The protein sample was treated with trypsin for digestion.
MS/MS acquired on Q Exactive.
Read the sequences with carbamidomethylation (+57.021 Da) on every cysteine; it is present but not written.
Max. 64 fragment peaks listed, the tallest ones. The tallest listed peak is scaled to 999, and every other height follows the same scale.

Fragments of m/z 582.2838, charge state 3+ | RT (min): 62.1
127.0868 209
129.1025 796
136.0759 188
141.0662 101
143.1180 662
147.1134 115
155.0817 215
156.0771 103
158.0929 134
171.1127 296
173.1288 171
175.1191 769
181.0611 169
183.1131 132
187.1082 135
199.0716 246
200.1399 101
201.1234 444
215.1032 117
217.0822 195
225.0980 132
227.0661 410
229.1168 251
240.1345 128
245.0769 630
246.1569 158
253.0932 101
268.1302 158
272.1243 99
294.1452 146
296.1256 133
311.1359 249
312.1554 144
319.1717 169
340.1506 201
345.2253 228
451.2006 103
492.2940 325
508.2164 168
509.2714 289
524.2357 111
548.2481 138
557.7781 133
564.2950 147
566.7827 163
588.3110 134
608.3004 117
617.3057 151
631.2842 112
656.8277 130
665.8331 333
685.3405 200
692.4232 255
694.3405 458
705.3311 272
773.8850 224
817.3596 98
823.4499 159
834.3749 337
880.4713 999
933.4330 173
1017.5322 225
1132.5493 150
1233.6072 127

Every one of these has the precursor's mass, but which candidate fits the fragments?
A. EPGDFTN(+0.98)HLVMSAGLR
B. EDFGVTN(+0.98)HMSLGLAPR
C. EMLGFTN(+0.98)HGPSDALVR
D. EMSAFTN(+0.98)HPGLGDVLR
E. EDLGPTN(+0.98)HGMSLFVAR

Option E. A count of matched b and y ions gives 2 for A, 2 for B, 1 for C, 1 for D and 15 for E.

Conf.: 0.99
Peaks accounted for:
* 880.4713 = y8
* 175.1191 = y1
* 143.1180 = internal-LG-CO
* 245.0769 = b2
* 694.3405 = y13²⁺
* 201.1234 = internal-SL
* 227.0661 = b2-H2O
* 665.8331 = y12²⁺
* 492.2940 = y4
* 171.1127 = internal-LG
* 509.2714 = y9²⁺
* 229.1168 = internal-DL
* 345.2253 = y3
* 1017.5322 = y9
* 155.0817 = internal-GP
* 127.0868 = internal-GP-CO
* 340.1506 = b3-H2O
* 685.3405 = y13-H2O²⁺
* 217.0822 = a2
* 173.1288 = internal-SL-CO
* 508.2164 = internal-PTN(+0.98)HG
* 566.7827 = y10²⁺
* 823.4499 = y7
* 246.1569 = y2
* 617.3057 = y11²⁺
* 1132.5493 = y10
* 158.0929 = y1-NH3
* 557.7781 = y10-H2O²⁺
* 183.1131 = internal-SL-H2O
* 225.0980 = internal-N(+0.98)H-CO
* 656.8277 = y12-H2O²⁺
* 1233.6072 = y11
* 608.3004 = y11-H2O²⁺
* 253.0932 = internal-N(+0.98)H